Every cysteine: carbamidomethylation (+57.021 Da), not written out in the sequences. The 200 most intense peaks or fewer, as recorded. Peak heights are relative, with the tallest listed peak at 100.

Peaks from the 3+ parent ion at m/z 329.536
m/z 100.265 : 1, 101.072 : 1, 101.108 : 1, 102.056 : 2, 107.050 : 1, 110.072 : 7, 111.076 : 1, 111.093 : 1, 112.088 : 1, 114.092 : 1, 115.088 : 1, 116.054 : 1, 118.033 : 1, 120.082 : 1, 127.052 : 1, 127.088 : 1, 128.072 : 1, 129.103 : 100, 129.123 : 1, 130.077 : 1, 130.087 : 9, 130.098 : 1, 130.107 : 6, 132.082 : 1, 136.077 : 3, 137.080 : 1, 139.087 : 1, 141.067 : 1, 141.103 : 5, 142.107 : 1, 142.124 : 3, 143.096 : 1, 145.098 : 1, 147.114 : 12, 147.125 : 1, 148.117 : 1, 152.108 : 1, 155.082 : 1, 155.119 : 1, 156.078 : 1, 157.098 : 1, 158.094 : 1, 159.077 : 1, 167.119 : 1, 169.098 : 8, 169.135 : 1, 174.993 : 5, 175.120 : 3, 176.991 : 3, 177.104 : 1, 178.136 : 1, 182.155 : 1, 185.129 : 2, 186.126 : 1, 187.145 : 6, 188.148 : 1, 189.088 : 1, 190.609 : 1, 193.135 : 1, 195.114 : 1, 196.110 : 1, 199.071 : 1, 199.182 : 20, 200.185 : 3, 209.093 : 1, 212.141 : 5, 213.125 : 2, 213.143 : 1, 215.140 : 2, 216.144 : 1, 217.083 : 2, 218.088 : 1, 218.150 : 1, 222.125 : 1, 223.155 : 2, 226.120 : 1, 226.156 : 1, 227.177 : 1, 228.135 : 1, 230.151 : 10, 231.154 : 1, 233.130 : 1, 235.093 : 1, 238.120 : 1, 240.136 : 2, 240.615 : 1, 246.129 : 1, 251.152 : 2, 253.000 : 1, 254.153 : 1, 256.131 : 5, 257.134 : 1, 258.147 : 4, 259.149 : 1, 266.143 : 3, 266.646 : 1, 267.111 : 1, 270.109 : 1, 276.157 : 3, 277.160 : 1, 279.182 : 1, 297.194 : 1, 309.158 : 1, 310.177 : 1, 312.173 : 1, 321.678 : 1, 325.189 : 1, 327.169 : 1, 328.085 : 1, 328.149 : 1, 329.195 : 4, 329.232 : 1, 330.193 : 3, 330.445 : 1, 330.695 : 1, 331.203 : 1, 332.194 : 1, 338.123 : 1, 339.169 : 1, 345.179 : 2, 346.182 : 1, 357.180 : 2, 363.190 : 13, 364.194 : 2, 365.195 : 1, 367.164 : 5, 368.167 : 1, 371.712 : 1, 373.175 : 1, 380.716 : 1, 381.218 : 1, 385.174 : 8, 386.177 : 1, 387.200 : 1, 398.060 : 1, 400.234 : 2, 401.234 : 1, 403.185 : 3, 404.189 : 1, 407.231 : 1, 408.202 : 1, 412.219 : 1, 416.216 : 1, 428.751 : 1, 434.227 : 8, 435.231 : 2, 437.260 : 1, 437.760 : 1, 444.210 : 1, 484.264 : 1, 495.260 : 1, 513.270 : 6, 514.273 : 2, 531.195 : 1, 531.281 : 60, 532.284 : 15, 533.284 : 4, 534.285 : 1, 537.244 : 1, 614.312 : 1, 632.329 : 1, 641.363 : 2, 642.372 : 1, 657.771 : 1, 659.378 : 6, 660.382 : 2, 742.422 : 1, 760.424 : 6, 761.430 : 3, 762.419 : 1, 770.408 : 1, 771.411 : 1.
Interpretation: LITKPASEK (confidence 99%)
PTMs: none
Calculated monoisotopic mass: 985.5808 Da
Explained intensity: 76%
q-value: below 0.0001
Protein: Isocitrate dehydrogenase [NAD] subunit 2, mitochondrial (IDH2, A0A1D8PGS5)
Taxon: Candida albicans
Assignments: K immonium at 101.108 | E immonium at 102.056 | y1-H2O at 129.103 | y1-NH3 at 130.087 | int. AS-H2O at 141.067 | int. PA-CO at 141.103 | int. PA-CO M+1 at 142.107 | y1 at 147.114 | y1 M+1 at 148.117 | int. AS at 159.077 | int. PA at 169.098 | int. IT-CO at 187.145 | int. IT-CO M+1 at 188.148 | int. SE-CO at 189.088 | int. SE-H2O at 199.071 | a2 at 199.182 | a2 M+1 at 200.185 | int. TK-H2O at 212.141 | int. TK-H2O M+1 at 213.143 | int. IT at 215.140 | int. IT M+1 at 216.144 | int. SE at 217.083 | int. SE M+1 at 218.088 | int. KP at 226.156 | b2 at 227.177 | int. TK at 230.151 | int. TK M+1 at 231.154 | int. PAS-H2O at 238.120 | int. PAS at 256.131 | int. PAS M+1 at 257.134 | y2-H2O at 258.147 | y2-H2O M+1 at 259.149 | y5++ at 266.143 | y5++ M+1 at 266.646 | y2 at 276.157 | y2 M+1 at 277.160 | int. KPA at 297.194 | y6-NH3++ at 321.678 | y3-H2O at 345.179 | y3-H2O M+1 at 346.182 | y3 at 363.190 | y3 M+1 at 364.194 | y3 M+2 at 365.195 | y7-H2O++ at 371.712 | y7++ at 380.716 | y7++ M+1 at 381.218 | int. PASE at 385.174 | int. PASE M+1 at 386.177 | y4-H2O at 416.216 | y4 at 434.227 | y4 M+1 at 435.231 | y8++ at 437.260 | y8++ M+1 at 437.760 | y5-H2O at 513.270 | y5-H2O M+1 at 514.273 | y5 at 531.281 | y5 M+1 at 532.284 | y5 M+2 at 533.284 | y5 M+3 at 534.285 | y6-H2O at 641.363 | y6-H2O M+1 at 642.372 | y6 at 659.378 | y6 M+1 at 660.382 | y7 at 760.424 | y7 M+1 at 761.430

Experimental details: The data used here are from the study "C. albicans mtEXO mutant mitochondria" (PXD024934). The analysed material came from Candida albicans. Recorded for this sample: material: isolated mitochondria; extract: FASP trypsin digest. Digestion protease: trypsin. The mass spectrometer used was LTQ Orbitrap Elite, with HCD as the fragmentation method.